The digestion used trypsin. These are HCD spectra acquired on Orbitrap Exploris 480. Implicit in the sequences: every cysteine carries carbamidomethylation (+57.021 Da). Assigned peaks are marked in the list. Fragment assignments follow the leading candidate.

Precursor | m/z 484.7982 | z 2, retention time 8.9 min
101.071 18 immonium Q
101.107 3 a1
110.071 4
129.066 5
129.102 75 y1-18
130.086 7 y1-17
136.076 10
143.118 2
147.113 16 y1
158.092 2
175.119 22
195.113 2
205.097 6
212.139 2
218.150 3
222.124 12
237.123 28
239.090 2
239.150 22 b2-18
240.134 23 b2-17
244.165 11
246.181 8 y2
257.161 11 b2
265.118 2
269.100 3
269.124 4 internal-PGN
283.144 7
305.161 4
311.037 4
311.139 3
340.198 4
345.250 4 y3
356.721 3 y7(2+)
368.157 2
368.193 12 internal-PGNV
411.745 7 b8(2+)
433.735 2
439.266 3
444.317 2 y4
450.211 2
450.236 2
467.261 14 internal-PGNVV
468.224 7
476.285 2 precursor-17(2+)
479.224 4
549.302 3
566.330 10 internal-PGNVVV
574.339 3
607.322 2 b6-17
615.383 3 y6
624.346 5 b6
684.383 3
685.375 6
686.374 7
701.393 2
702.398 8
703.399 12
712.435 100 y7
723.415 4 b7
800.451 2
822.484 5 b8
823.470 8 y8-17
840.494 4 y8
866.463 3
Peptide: KQPGNVVVK, probability 0.99
Modifications: none; Precursor error: +0.4 ppm; Intensity explained: 64%; Backbone bonds with an ion: 7 of 8; Neutral mass: 967.582 Da; Residues whose order the peaks leave open: G4-N5